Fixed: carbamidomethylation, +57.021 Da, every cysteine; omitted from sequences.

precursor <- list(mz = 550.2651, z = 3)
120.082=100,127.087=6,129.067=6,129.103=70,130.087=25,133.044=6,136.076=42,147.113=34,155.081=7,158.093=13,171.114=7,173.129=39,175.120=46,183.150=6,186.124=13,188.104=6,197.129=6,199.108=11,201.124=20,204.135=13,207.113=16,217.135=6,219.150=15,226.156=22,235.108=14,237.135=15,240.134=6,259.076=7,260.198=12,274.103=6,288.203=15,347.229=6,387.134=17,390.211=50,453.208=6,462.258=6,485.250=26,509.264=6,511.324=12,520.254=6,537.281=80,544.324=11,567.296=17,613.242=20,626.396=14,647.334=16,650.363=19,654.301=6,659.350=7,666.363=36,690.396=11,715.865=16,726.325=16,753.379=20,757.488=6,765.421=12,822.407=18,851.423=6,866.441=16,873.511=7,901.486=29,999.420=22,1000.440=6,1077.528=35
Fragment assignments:
- y1, 175.120
- y4, 390.211
- y5, 537.281
- y6, 650.363
- y8, 822.407
- b2, 237.135
- b4, 453.208
- b5, 613.242
- b6, 726.325
- b9, 999.420
- y1-NH3, 158.093
- y5-NH3, 520.254
- y12-H2O 2+, 654.301
- internal-TGD, 274.103
- imm F, 120.082
- imm C(cam), 133.044
Match: VHSECLTGDIFGSAR - 0.99
Mods: only the fixed ones; Formula: C69H109N21O24S; Error: +3.6 ppm; Share of listed intensity explained: 36%; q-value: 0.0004; Measured neutral mass: 1647.773 Da; Order taken from the database: V1-H2, S3-E4, G8-D9, G12-A14

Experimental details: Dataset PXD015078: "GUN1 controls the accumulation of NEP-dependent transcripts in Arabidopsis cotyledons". Source species: Arabidopsis thaliana. Recorded for this sample: strain: Col-0; genotype: wild type; material: seedlings (cotyledons); treatment: none (no lincomycin); time: 6 days after sowing; extract: soluble protein fraction. Proteins were proteolysed with trypsin. MS instrument: Q Exactive.